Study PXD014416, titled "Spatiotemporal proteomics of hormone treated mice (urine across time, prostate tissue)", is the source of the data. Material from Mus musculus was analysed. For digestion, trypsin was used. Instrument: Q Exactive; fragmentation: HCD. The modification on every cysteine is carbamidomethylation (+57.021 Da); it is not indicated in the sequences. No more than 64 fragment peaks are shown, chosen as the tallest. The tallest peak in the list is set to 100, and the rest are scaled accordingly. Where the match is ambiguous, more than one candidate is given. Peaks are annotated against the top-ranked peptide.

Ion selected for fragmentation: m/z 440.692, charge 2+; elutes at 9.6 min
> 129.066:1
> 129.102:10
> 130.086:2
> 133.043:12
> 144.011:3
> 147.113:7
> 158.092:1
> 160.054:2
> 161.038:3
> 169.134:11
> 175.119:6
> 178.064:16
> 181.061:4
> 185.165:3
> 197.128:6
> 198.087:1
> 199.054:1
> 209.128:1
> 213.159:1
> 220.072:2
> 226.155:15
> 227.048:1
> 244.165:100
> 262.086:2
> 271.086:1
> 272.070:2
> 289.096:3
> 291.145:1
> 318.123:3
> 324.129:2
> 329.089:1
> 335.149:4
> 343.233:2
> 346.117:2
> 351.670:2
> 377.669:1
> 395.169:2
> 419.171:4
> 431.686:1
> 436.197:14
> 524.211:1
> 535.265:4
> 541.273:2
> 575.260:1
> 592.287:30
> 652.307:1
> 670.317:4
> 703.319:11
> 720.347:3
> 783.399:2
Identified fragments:
175.119 y1
335.149 y2
436.197 y3
535.265 y4
592.287 y5
720.347 y6
289.096 b2
346.117 b3
158.092 y1-17
419.171 y3-17
575.260 y5-17
703.319 y6-17
351.670 y6-18(2+)
271.086 b2-18
272.070 b2-17
329.089 b3-17
133.043 a1
318.123 a3
431.686 parent-18(2+)
Suggested sequence: CQGVTCR
Certainty: near certain
Alternatives: none close
PTMs: only the fixed ones | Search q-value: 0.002 | Protein: Mucin-2 (Fcgbpl1, E9PVG8) | Cleavage: one end was not made by the enzyme | Order taken from the database: none